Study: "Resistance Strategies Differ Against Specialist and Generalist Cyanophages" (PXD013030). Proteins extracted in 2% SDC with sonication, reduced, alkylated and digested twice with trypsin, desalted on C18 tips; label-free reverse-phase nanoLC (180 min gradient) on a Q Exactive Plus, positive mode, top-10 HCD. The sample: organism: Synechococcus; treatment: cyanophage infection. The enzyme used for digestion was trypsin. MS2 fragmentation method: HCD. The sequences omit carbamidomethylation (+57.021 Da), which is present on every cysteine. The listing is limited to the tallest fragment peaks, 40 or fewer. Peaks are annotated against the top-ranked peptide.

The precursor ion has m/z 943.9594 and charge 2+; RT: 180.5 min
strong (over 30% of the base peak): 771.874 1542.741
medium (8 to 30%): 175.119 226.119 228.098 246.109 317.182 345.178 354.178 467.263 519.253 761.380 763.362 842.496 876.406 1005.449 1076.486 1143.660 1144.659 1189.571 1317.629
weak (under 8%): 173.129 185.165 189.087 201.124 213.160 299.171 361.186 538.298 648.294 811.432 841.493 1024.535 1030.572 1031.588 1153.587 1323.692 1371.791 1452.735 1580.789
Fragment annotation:
y1 +R 175.119
y3 +GE 361.186
y5 +SA 519.253
y6 +E 648.294
y7 +L 761.380
y8 +D 876.406
y9 +E 1005.449
y10 +A 1076.486
y11 +L 1189.571
y12 +Q 1317.629
y14 +PQ 1542.741
y14++ 771.874
b2 +ST 189.087
b3 +G 246.109
b4 +V 345.178
b8 811.432
y14-NH3++ 763.362
b3-H2O 228.098
a4 317.182
internal PQ 226.119
internal PQQ 354.178
internal PQQL 467.263
internal PQQLA 538.298
Top candidate: STGVPQQLAEDLESAGER
How sure: 99%
Formula: C77H127N23O32
Error: +1.3 ppm
Bonds covered: 13 of 17
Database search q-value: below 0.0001
Neutral mass: 1885.904 Da
Order not shown by the fragments: S1-T2, P5-Q6, S14-A15, G16-E17